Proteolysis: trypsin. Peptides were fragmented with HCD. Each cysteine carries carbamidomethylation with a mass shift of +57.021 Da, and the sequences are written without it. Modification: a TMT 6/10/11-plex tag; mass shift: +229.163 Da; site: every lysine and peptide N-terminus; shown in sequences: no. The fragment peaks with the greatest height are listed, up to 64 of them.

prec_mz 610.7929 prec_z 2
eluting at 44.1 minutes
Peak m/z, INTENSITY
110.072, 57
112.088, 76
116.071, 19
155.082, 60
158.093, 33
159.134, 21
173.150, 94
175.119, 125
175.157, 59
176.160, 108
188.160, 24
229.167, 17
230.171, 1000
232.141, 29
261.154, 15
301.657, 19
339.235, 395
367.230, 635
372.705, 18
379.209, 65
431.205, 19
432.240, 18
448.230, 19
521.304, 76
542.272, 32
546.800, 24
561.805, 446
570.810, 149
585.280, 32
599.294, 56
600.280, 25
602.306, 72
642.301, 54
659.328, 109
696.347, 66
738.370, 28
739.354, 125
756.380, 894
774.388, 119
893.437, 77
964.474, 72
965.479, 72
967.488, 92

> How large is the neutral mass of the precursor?
1219.571 Da [(m/z − 1.00728) × 2].

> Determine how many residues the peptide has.
The peptide has 9 residues.

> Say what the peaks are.
175.119 y1
232.141 y2
379.209 y3
367.230 b1
521.304 b3
158.093 y1-NH3
448.230 y4-H3PO4
602.306 y6-H3PO4
301.657 y6-H3PO4^2
659.328 y7-H3PO4
756.380 y8-H3PO4
372.705 b6-H3PO4^2
339.235 a1
561.805 p-H3PO4^2
155.082 internal PG
110.072 immonium H
112.088 immonium R-NH3
230.171 intact tag

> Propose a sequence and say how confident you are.
HPGPGS(ph)FGR, probability 99%